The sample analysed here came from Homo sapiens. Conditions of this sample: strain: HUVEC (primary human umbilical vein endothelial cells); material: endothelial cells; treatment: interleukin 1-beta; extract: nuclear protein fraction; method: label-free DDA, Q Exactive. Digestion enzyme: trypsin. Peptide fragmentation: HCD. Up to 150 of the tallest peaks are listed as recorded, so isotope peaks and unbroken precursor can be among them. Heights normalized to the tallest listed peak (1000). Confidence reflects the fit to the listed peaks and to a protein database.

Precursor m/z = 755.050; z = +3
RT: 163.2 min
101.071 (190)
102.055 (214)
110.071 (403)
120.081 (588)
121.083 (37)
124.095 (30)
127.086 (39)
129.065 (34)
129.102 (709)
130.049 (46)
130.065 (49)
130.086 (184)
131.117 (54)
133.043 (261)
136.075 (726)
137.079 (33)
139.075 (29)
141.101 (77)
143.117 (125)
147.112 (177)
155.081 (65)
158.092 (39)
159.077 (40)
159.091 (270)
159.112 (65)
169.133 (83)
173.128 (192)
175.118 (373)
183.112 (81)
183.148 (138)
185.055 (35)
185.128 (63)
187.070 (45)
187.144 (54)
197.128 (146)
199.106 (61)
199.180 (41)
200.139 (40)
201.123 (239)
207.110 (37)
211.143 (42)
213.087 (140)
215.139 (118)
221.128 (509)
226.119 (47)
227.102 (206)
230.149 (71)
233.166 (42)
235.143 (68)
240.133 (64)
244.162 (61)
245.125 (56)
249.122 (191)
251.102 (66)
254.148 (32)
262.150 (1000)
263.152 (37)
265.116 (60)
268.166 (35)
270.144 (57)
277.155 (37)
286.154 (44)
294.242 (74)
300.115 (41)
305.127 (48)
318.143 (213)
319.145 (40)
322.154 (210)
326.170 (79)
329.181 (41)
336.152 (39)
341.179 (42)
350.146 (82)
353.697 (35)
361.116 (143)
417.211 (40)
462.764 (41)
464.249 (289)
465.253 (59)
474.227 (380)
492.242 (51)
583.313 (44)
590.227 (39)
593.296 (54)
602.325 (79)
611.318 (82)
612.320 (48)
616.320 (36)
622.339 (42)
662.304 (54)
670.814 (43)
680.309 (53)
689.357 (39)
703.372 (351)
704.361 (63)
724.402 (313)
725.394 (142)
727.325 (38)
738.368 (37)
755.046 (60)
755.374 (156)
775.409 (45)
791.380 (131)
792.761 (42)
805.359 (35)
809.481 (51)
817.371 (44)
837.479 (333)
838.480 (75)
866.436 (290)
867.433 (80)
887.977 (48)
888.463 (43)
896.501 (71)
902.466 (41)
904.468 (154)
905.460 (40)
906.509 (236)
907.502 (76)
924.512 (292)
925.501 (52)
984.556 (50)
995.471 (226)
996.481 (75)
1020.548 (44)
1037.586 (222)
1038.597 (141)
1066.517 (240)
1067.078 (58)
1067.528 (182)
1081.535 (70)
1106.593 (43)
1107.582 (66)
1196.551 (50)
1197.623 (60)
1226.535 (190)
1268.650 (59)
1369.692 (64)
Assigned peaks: y1 175.118; y2 262.150; y4 474.227; y5 602.325; y6 703.372; y7 866.436; y8 995.471; y9 1066.517; y10 1226.535; b5 611.318; b6 724.402; b7 837.479; b8 924.512; b8(2+) 462.764; b9 1037.586; b10 1197.623; b11 1268.650; y1-NH3 158.092; y2-NH3 245.125; b5-H2O 593.296; b6-H2O(2+) 353.697; b8-H2O 906.509; a7 809.481; precursor(3+) 755.046; KPD internal 341.179; C[Carbamidomethyl]AE internal 361.116; Q immonium 101.071; E immonium 102.055; C(cam) immonium 133.043; Y immonium 136.075; Y immonium+i 137.079; y2+i 263.152; b5+i 612.320; precursor(3+)+i 755.374; b7+i 838.480; y7+i 867.433; y8+i 996.481; b9+i 1038.597; y9+i 1067.528
Matches:
1. [Gln->pyro-Glu]-QRLETILSLC[Carbamidomethyl]AEYTKPDSR [firm]
Molecular formula: C97H159N27O33S | Theoretical neutral mass: 2262.1314 Da | Protein match: Pleckstrin homology-like domain family B member 2 (PHLDB2, Q86SQ0) | Residues: 448-466 | Species: Homo sapiens | Observed mass: 2262.128 Da | Order taken from the database: Q1-T5, P16-D17